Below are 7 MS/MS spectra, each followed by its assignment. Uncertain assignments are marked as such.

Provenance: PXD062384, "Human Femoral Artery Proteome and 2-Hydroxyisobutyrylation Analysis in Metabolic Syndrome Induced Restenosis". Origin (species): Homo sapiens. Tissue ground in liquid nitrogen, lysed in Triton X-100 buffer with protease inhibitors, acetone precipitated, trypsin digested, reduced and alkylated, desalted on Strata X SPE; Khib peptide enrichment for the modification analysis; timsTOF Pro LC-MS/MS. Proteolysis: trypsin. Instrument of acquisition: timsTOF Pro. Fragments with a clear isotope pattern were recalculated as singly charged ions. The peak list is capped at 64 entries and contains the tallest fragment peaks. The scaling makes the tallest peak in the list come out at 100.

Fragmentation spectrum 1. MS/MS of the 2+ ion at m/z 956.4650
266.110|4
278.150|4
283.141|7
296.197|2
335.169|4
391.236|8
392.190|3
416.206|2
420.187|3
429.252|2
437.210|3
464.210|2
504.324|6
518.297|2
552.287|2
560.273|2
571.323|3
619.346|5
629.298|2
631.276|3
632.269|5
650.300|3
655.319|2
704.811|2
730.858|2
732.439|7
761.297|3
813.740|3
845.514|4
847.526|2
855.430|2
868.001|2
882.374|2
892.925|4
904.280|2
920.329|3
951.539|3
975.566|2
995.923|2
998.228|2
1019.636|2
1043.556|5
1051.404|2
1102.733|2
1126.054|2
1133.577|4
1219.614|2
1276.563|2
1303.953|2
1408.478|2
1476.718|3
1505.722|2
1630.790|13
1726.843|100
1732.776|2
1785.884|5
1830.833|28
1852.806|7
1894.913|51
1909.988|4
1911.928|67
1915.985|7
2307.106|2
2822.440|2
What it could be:
1. QGPPGPDEC(cam)EILDIIMK, probability 99%
Cleavage: one end was not made by the enzyme
Identified fragments:
266.110|4 = b3-NH3
278.150|4 = y2
283.141|7 = b3
296.197|2 = ?
335.169|4 = ?
391.236|8 = y3
392.190|3 = ?
416.206|2 = ?
420.187|3 = b5-NH3
429.252|2 = ?
437.210|3 = b5
464.210|2 = PPGPD internal
504.324|6 = y4
518.297|2 = ?
552.287|2 = ?
560.273|2 = ?
571.323|3 = ?
619.346|5 = y5
629.298|2 = ?
631.276|3 = b7-H2O
632.269|5 = b7-NH3
650.300|3 = ?
655.319|2 = ?
704.811|2 = ?
730.858|2 = ?
732.439|7 = y6
761.297|3 = b8-NH3
813.740|3 = ?
845.514|4 = y7
847.526|2 = ?
855.430|2 = ?
868.001|2 = ?
882.374|2 = ?
892.925|4 = ?
904.280|2 = ?
920.329|3 = ?
951.539|3 = ?
975.566|2 = ?
995.923|2 = ?
998.228|2 = ?
1019.636|2 = ?
1043.556|5 = ?
1051.404|2 = ?
1102.733|2 = ?
1126.054|2 = ?
1133.577|4 = ?
1219.614|2 = ?
1276.563|2 = b12-NH3
1303.953|2 = ?
1408.478|2 = ?
1476.718|3 = ?
1505.722|2 = ?
1630.790|13 = ?
1726.843|100 = y15
1732.776|2 = ?
1785.884|5 = ?
1830.833|28 = ?
1852.806|7 = ?
1894.913|51 = ?
1909.988|4 = ?
1911.928|67 = ?
1915.985|7 = ?
2307.106|2 = ?
2822.440|2 = ?

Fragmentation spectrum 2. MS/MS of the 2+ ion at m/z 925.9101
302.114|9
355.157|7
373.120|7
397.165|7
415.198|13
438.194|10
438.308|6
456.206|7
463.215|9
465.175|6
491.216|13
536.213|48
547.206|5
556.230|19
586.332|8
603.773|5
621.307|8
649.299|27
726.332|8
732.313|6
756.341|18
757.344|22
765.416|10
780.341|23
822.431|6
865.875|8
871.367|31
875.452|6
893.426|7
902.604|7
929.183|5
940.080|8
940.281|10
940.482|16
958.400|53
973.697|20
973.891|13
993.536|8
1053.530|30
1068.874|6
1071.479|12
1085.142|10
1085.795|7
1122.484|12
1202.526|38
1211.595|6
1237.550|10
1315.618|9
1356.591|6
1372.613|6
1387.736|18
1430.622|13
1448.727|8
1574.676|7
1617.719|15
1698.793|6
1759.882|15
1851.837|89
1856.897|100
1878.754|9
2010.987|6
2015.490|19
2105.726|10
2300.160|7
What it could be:
1. AYWDIMISN(deam)HQNSN(deam)R, probability 55%
2. AYWDIMISN(deam)HQN(deam)SNR, probability 40%
Too few site-determining ions to place the modification firmly.
Identified fragments for the first candidate:
302.114|9 = ?
355.157|7 = ?
373.120|7 = ?
397.165|7 = ?
415.198|13 = WDI internal
438.194|10 = ?
438.308|6 = ?
456.206|7 = ?
463.215|9 = ?
465.175|6 = YWD internal
491.216|13 = y4
536.213|48 = b4
547.206|5 = ?
556.230|19 = ?
586.332|8 = ?
603.773|5 = ?
621.307|8 = a5
649.299|27 = b5
726.332|8 = ?
732.313|6 = ?
756.341|18 = y6
757.344|22 = ?
765.416|10 = ?
780.341|23 = b6
822.431|6 = ?
865.875|8 = ?
871.367|31 = y7
875.452|6 = ?
893.426|7 = b7
902.604|7 = ?
929.183|5 = ?
940.080|8 = ?
940.281|10 = ?
940.482|16 = ?
958.400|53 = y8
973.697|20 = ?
973.891|13 = ?
993.536|8 = ?
1053.530|30 = ?
1068.874|6 = ?
1071.479|12 = y9
1085.142|10 = ?
1085.795|7 = ?
1122.484|12 = ?
1202.526|38 = y10
1211.595|6 = ?
1237.550|10 = ?
1315.618|9 = y11
1356.591|6 = ?
1372.613|6 = ?
1387.736|18 = ?
1430.622|13 = y12
1448.727|8 = ?
1574.676|7 = ?
1617.719|15 = ?
1698.793|6 = ?
1759.882|15 = ?
1851.837|89 = ?
1856.897|100 = ?
1878.754|9 = ?
2010.987|6 = ?
2015.490|19 = ?
2105.726|10 = ?
2300.160|7 = ?

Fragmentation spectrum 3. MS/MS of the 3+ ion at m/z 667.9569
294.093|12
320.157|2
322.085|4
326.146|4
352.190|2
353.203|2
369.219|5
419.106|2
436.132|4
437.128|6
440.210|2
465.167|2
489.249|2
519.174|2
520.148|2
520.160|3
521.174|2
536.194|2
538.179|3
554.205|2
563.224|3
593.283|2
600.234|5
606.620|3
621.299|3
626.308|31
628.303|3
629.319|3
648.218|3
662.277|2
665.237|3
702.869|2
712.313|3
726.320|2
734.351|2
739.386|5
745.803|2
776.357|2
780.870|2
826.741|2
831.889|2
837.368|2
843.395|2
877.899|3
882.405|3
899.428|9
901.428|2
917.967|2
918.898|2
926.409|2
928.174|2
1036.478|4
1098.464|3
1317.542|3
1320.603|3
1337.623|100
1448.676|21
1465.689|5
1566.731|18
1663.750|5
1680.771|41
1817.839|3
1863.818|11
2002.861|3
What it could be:
1. C(cys)VNTQPGFHC(cam)LPC(cam)PPR, probability 85%
2. something else, probability 15%
Identified fragments:
294.093|12 = a2
320.157|2 = ?
322.085|4 = b2
326.146|4 = ?
352.190|2 = ?
353.203|2 = ?
369.219|5 = y3
419.106|2 = b3-NH3
436.132|4 = b3
437.128|6 = ?
440.210|2 = ?
465.167|2 = ?
489.249|2 = ?
519.174|2 = b4-H2O
520.148|2 = b4-NH3
520.160|3 = ?
521.174|2 = ?
536.194|2 = ?
538.179|3 = ?
554.205|2 = ?
563.224|3 = ?
593.283|2 = ?
600.234|5 = ?
606.620|3 = ?
621.299|3 = ?
626.308|31 = y5
628.303|3 = ?
629.319|3 = ?
648.218|3 = b5-NH3
662.277|2 = prec-NH3+++
665.237|3 = b5
702.869|2 = ?
712.313|3 = ?
726.320|2 = ?
734.351|2 = ?
739.386|5 = y6
745.803|2 = ?
776.357|2 = ?
780.870|2 = ?
826.741|2 = ?
831.889|2 = y14-H2O++
837.368|2 = ?
843.395|2 = ?
877.899|3 = ?
882.405|3 = y7-NH3
899.428|9 = y7
901.428|2 = ?
917.967|2 = ?
918.898|2 = ?
926.409|2 = ?
928.174|2 = ?
1036.478|4 = y8
1098.464|3 = ?
1317.542|3 = ?
1320.603|3 = y11-NH3
1337.623|100 = y11
1448.676|21 = ?
1465.689|5 = y12
1566.731|18 = y13
1663.750|5 = y14-NH3
1680.771|41 = y14
1817.839|3 = ?
1863.818|11 = ?
2002.861|3 = ?

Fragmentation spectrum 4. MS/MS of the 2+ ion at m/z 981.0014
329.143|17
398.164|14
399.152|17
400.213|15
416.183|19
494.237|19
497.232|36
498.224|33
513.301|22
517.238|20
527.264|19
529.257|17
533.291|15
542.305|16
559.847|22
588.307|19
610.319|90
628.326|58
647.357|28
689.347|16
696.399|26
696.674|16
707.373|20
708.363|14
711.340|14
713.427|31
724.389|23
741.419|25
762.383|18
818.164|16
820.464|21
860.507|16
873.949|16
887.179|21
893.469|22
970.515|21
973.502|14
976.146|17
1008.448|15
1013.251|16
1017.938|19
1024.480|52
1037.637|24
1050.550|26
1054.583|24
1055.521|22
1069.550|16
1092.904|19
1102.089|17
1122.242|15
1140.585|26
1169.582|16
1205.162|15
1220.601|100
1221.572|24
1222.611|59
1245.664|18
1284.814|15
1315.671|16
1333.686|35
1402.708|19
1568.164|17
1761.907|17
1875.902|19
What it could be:
1. ISVNN(deam)VLPVFDN(deam)LMQQK, probability 45%
2. ISVN(deam)NVLPVFDN(deam)LMQQK, probability 30%
3. something else, probability 25%
Too few site-determining ions to place the modification firmly.
Identified fragments for the first candidate:
329.143|17 = ?
398.164|14 = ?
399.152|17 = ?
400.213|15 = ?
416.183|19 = ?
494.237|19 = ?
497.232|36 = ?
498.224|33 = ?
513.301|22 = ?
517.238|20 = ?
527.264|19 = ?
529.257|17 = b5
533.291|15 = ?
542.305|16 = ?
559.847|22 = ?
588.307|19 = ?
610.319|90 = b6-H2O
628.326|58 = b6
647.357|28 = y5
689.347|16 = ?
696.399|26 = ?
696.674|16 = ?
707.373|20 = ?
708.363|14 = y12-NH3++
711.340|14 = ?
713.427|31 = ?
724.389|23 = b7-NH3
741.419|25 = b7
762.383|18 = y6
818.164|16 = ?
820.464|21 = b8-H2O
860.507|16 = ?
873.949|16 = ?
887.179|21 = ?
893.469|22 = ?
970.515|21 = ?
973.502|14 = ?
976.146|17 = ?
1008.448|15 = ?
1013.251|16 = ?
1017.938|19 = ?
1024.480|52 = y8
1037.637|24 = ?
1050.550|26 = ?
1054.583|24 = ?
1055.521|22 = ?
1069.550|16 = ?
1092.904|19 = ?
1102.089|17 = ?
1122.242|15 = ?
1140.585|26 = ?
1169.582|16 = ?
1205.162|15 = ?
1220.601|100 = y10
1221.572|24 = ?
1222.611|59 = ?
1245.664|18 = ?
1284.814|15 = ?
1315.671|16 = y11-H2O
1333.686|35 = y11
1402.708|19 = ?
1568.164|17 = ?
1761.907|17 = ?
1875.902|19 = ?

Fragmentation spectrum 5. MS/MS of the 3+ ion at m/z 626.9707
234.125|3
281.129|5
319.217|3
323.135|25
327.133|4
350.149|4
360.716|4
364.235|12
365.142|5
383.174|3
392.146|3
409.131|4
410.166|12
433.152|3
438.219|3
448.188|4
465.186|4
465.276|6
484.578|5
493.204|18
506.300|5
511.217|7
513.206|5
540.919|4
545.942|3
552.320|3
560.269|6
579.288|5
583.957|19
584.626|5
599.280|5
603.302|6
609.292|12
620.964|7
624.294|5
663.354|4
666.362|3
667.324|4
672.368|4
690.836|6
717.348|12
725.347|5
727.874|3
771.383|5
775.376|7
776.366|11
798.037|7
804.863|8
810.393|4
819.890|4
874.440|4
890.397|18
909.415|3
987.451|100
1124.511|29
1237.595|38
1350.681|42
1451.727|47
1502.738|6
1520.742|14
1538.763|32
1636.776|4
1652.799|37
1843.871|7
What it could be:
1. EPNSTILHPN(deam)GGTEQGAR, probability 85%
2. EPNSTILHPNGGTEQ(deam)GAR, probability 10%
Too few site-determining ions to place the modification firmly.
Identified fragments for the first candidate:
234.125|3 = ?
281.129|5 = ?
319.217|3 = ?
323.135|25 = b3-H2O
327.133|4 = PN(deam)GG internal
350.149|4 = HPN(deam) internal
360.716|4 = ?
364.235|12 = ILH internal
365.142|5 = ?
383.174|3 = ?
392.146|3 = ?
409.131|4 = ?
410.166|12 = b4-H2O
433.152|3 = ?
438.219|3 = b8-NH3++
448.188|4 = ?
465.186|4 = ?
465.276|6 = ?
484.578|5 = ?
493.204|18 = ?
506.300|5 = ?
511.217|7 = b5-H2O
513.206|5 = ?
540.919|4 = ?
545.942|3 = ?
552.320|3 = ?
560.269|6 = ?
579.288|5 = ?
583.957|19 = y17+++
584.626|5 = ?
599.280|5 = ?
603.302|6 = ?
609.292|12 = ?
620.964|7 = prec-H2O+++
624.294|5 = b6-H2O
663.354|4 = ?
666.362|3 = ?
667.324|4 = y13-NH3++
672.368|4 = ?
690.836|6 = ?
717.348|12 = ?
725.347|5 = ?
727.874|3 = ?
771.383|5 = ?
775.376|7 = y8
776.366|11 = ?
798.037|7 = ?
804.863|8 = ?
810.393|4 = ?
819.890|4 = ?
874.440|4 = b8-H2O
890.397|18 = y9
909.415|3 = ?
987.451|100 = y10
1124.511|29 = y11
1237.595|38 = y12
1350.681|42 = y13
1451.727|47 = y14
1502.738|6 = ?
1520.742|14 = y15-H2O
1538.763|32 = y15
1636.776|4 = ?
1652.799|37 = y16
1843.871|7 = ?

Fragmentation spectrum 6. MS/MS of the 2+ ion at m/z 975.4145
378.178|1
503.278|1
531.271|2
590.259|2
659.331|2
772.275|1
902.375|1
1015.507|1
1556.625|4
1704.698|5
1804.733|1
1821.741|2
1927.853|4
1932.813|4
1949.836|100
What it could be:
1. FVFHQEQVYC(cam)PDC(cam)AK with a sodium ion in place of a proton (+21.982 Da) (unlocalised), probability 40%
2. something else, probability 60%
Identified fragments:
378.178|1 = y3
503.278|1 = a4
531.271|2 = b4
590.259|2 = ?
659.331|2 = b5
772.275|1 = y6
902.375|1 = b14++
1015.507|1 = b8
1556.625|4 = y12
1704.698|5 = ?
1804.733|1 = ?
1821.741|2 = ?
1927.853|4 = ?
1932.813|4 = ?
1949.836|100 = prec

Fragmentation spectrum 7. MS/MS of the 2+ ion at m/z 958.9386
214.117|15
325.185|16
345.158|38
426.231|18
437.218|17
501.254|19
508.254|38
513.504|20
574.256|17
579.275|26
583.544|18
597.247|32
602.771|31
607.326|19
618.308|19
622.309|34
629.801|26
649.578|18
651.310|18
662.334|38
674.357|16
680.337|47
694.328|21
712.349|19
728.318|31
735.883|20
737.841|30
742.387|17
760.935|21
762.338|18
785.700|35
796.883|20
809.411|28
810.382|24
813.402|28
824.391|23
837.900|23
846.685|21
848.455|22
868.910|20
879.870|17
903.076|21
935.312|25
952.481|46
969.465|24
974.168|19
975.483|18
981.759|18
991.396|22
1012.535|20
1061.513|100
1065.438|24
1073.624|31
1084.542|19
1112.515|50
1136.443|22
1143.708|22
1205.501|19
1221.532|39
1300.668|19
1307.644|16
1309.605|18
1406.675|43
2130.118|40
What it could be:
1. DHAIAATFFSC(cam)IAC(cam)VAY, probability 60%
2. something else, probability 40%
Identified fragments:
214.117|15 = ?
325.185|16 = ?
345.158|38 = ?
426.231|18 = ?
437.218|17 = b4
501.254|19 = ?
508.254|38 = b5
513.504|20 = ?
574.256|17 = ?
579.275|26 = ?
583.544|18 = ?
597.247|32 = ?
602.771|31 = ?
607.326|19 = ?
618.308|19 = ?
622.309|34 = ?
629.801|26 = ?
649.578|18 = ?
651.310|18 = ?
662.334|38 = b7-H2O
674.357|16 = ?
680.337|47 = b7
694.328|21 = b13-H2O++
712.349|19 = ?
728.318|31 = ?
735.883|20 = ?
737.841|30 = ?
742.387|17 = ?
760.935|21 = ?
762.338|18 = ?
785.700|35 = ?
796.883|20 = ?
809.411|28 = b8-H2O
810.382|24 = ?
813.402|28 = ?
824.391|23 = ?
837.900|23 = ?
846.685|21 = ?
848.455|22 = ?
868.910|20 = ?
879.870|17 = ?
903.076|21 = ?
935.312|25 = ?
952.481|46 = ?
969.465|24 = ?
974.168|19 = ?
975.483|18 = ?
981.759|18 = ?
991.396|22 = ?
1012.535|20 = ?
1061.513|100 = b10
1065.438|24 = ?
1073.624|31 = ?
1084.542|19 = ?
1112.515|50 = ?
1136.443|22 = ?
1143.708|22 = ?
1205.501|19 = ?
1221.532|39 = b11
1300.668|19 = ?
1307.644|16 = ?
1309.605|18 = ?
1406.675|43 = ?
2130.118|40 = ?